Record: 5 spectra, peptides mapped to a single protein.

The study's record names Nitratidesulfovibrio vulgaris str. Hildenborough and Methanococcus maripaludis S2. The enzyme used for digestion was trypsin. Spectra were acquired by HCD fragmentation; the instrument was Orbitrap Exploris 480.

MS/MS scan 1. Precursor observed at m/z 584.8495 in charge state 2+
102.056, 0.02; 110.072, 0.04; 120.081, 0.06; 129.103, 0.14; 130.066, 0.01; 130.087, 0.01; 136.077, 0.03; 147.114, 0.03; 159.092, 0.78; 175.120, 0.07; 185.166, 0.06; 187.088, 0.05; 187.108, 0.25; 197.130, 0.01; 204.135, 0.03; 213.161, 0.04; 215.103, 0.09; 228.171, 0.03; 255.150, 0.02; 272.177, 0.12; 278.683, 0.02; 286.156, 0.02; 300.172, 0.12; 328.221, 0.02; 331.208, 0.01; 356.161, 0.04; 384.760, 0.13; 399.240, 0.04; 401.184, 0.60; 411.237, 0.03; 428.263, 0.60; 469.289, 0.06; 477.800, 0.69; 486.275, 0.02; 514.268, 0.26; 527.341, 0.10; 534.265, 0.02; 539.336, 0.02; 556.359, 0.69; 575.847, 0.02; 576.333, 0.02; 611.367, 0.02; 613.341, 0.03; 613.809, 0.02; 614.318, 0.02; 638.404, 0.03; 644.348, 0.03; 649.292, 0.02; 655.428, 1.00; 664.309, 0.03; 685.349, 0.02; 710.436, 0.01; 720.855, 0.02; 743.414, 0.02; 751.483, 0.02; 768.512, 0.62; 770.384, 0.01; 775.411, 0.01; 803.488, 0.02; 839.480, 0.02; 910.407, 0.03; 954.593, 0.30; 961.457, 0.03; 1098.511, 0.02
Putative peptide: DVWLVKPVGR
Probability correct: 99%
Identified fragments: {"imm W": 159.092, "y(1)": 175.120, "LV-CO internal": 185.166, "a(2)": 187.108, "PV internal": 197.130, "LV internal": 213.161, "b(2)": 215.103, "VK internal": 228.171, "WL-CO internal": 272.177, "y(5)^2": 278.683, "VW internal": 286.156, "WL internal": 300.172, "y(6)^2": 328.221, "y(3)": 331.208, "y(7)^2": 384.760, "VWL internal": 399.240, "b(3)": 401.184, "y(4)-NH3": 411.237, "y(4)": 428.263, "y(8)-NH3^2": 469.289, "y(8)^2": 477.800, "a(4)": 486.275, "b(4)": 514.268, "y(5)-NH3": 539.336, "y(5)": 556.359, "p-H2O^2": 575.847, "p-NH3^2": 576.333, "b(5)": 613.341, "y(6)-NH3": 638.404, "y(6)": 655.428, "y(7)-NH3": 751.483, "y(7)": 768.512, "y(8)": 954.593}

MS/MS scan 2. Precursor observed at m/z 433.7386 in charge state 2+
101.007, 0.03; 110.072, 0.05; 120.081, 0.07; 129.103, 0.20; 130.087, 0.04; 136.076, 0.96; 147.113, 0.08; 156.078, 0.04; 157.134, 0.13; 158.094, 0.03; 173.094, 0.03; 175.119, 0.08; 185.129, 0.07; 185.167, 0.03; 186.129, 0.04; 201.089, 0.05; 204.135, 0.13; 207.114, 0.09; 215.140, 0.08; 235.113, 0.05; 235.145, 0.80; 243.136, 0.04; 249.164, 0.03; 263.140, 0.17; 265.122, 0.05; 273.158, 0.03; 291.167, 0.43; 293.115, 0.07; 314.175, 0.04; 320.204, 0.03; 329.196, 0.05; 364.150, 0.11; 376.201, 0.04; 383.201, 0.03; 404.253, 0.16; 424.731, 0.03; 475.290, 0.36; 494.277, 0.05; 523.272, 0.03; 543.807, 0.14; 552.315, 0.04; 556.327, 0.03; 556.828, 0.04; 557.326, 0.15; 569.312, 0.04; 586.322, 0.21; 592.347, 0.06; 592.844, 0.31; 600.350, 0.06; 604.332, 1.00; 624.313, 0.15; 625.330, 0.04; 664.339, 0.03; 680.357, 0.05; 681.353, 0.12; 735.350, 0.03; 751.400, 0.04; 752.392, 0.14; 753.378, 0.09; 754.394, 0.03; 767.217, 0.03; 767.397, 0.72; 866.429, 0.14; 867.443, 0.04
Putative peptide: VYEALSGK
Probability correct: 99%
Identified fragments: {"y(1)-H2O": 129.103, "y(1)-NH3": 130.087, "imm Y": 136.076, "y(1)": 147.113, "AL-CO internal": 157.134, "EA-CO internal": 173.094, "AL internal": 185.129, "EA internal": 201.089, "y(2)": 204.135, "a(2)": 235.145, "b(2)": 263.140, "YE-CO internal": 265.122, "y(3)-H2O": 273.158, "y(3)": 291.167, "YE internal": 293.115, "EAL internal": 314.175, "YEA internal": 364.150, "y(4)": 404.253, "p-H2O^2": 424.731, "y(5)": 475.290, "y(6)-H2O": 586.322, "y(6)": 604.332, "y(7)": 767.397}

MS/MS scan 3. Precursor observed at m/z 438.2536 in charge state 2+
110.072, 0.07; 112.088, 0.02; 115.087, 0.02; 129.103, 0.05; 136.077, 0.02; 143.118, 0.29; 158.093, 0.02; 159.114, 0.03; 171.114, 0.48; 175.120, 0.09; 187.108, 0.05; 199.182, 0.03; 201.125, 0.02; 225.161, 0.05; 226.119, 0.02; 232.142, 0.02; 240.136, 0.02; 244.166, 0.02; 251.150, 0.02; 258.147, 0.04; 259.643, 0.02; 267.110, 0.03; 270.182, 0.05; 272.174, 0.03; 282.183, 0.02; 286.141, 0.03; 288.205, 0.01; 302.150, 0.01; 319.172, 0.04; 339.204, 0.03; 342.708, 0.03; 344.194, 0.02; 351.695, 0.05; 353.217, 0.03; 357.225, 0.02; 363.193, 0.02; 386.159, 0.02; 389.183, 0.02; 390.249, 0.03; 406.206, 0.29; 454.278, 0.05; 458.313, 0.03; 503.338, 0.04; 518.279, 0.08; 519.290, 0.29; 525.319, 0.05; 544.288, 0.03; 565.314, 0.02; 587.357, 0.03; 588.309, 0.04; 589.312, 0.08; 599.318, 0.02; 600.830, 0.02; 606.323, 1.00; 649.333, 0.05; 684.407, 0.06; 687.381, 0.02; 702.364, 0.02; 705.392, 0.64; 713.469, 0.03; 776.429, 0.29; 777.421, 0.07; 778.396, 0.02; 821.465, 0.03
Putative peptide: VAVSLSSGR
Probability correct: 99%
Identified fragments: {"imm R-NH3": 112.088, "a(2)": 143.118, "y(1)-NH3": 158.093, "VS-CO internal": 159.114, "b(2)": 171.114, "y(1)": 175.120, "VS internal": 187.108, "SL internal": 201.125, "y(2)": 232.142, "AVS-H2O internal": 240.136, "AVS internal": 258.147, "b(3)": 270.182, "y(3)-NH3": 302.150, "y(3)": 319.172, "b(4)-H2O": 339.204, "y(7)-H2O^2": 344.194, "y(4)-NH3": 389.183, "y(4)": 406.206, "y(5)": 519.290, "y(6)-H2O": 588.309, "y(6)": 606.323, "y(7)-H2O": 687.381, "y(7)": 705.392, "y(8)": 776.429}

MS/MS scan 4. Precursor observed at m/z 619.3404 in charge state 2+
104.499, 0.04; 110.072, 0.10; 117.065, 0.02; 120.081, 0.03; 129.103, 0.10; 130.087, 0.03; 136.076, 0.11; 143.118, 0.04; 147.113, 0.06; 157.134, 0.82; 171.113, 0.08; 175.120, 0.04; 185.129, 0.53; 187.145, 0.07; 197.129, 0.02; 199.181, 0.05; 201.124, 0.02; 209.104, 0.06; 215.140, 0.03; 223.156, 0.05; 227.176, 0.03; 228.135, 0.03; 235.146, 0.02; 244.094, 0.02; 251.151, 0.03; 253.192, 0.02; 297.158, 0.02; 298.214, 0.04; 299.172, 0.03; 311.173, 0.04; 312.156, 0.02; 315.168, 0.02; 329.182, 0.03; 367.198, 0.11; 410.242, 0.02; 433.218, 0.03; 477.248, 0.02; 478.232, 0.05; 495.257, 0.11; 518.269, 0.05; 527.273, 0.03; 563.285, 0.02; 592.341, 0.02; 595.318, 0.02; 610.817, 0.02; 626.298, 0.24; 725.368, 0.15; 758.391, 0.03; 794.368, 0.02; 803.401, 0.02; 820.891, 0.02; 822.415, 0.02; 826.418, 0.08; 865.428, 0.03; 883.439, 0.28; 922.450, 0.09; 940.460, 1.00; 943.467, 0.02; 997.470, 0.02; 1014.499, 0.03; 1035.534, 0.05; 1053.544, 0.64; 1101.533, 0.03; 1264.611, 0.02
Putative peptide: AILGGTVMQGYK
Probability correct: 99%
Identified fragments: {"y(1)-H2O": 129.103, "y(1)-NH3": 130.087, "imm Y": 136.076, "LG-CO internal": 143.118, "y(1)": 147.113, "a(2)": 157.134, "LG internal": 171.113, "b(2)": 185.129, "IL-CO internal": 199.181, "TV internal": 201.124, "IL internal": 227.176, "LGG internal": 228.135, "b(3)": 298.214, "GGTV internal": 315.168, "LGGT internal": 329.182, "y(3)": 367.198, "y(8)-H2O^2": 433.218, "y(4)-H2O": 477.248, "y(4)-NH3": 478.232, "y(4)": 495.257, "y(10)-H2O^2": 518.269, "y(10)^2": 527.273, "p-NH3^2": 610.817, "y(5)": 626.298, "y(6)": 725.368, "y(7)": 826.418, "y(8)-H2O": 865.428, "y(8)": 883.439, "y(9)-H2O": 922.450, "y(9)": 940.460, "y(10)-H2O": 1035.534, "y(10)": 1053.544}
Probably co-isolated: HIIEVYSANAYKYER/3 at m/z 619.33, with y(1) 175.120, b(2) 251.151, y(4) 595.318, y(5) 758.391, y(7) 943.467, y(8) 1014.499, y(9) 1101.533

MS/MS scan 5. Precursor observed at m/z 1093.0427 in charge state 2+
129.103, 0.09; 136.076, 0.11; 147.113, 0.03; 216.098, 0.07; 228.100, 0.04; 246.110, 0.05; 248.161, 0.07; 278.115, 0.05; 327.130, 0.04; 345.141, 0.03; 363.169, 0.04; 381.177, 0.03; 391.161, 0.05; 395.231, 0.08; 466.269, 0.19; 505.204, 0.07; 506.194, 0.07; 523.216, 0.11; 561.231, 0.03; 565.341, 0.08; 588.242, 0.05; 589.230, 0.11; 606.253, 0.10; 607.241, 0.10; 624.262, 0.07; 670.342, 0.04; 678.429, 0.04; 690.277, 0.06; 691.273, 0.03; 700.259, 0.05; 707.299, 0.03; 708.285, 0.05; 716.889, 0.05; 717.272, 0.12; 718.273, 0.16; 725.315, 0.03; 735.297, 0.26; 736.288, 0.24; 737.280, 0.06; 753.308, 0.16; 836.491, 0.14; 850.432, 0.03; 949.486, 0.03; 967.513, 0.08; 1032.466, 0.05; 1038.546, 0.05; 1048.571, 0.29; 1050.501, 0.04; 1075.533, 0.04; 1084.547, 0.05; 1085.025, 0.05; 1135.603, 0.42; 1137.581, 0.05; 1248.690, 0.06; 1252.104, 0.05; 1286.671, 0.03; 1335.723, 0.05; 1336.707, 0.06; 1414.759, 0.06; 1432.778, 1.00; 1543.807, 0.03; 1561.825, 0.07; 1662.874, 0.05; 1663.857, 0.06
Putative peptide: TGSYNTEPSISPDGTLVAFTK
Probability correct: 99%
Identified fragments: {"y(1)-H2O": 129.103, "imm Y": 136.076, "y(1)": 147.113, "NT internal": 216.098, "b(3)-H2O": 228.100, "b(3)": 246.110, "y(2)": 248.161, "YN internal": 278.115, "NTE-H2O internal": 327.130, "NTE internal": 345.141, "b(4)-H2O": 391.161, "y(3)": 395.231, "y(4)": 466.269, "b(5)-H2O": 505.204, "b(5)-NH3": 506.194, "b(5)": 523.216, "y(5)": 565.341, "b(6)-H2O": 606.253, "b(6)-NH3": 607.241, "b(6)": 624.262, "y(14)^2": 716.889, "a(7)": 725.315, "b(7)-H2O": 735.297, "b(7)-NH3": 736.288, "b(7)": 753.308, "y(8)": 836.491, "b(10)-H2O": 1032.466, "y(10)": 1048.571, "y(11)": 1135.603, "y(12)": 1248.690, "y(13)": 1335.723, "y(14)-H2O": 1414.759, "y(14)": 1432.778, "y(15)-H2O": 1543.807, "y(15)": 1561.825, "y(16)": 1662.874}

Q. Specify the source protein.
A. Tol-Pal system protein TolB (tolB, Q726K4, Nitratidesulfovibrio vulgaris).

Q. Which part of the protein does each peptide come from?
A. AILGGTVMQGYK (85-96), VYEALSGK (132-139), DVWLVKPVGR (192-201), VAVSLSSGR (268-276), TGSYNTEPSISPDGTLVAFTK (340-360).

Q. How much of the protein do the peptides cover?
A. The peptides cover 60 of the 442 residues, i.e. 14%.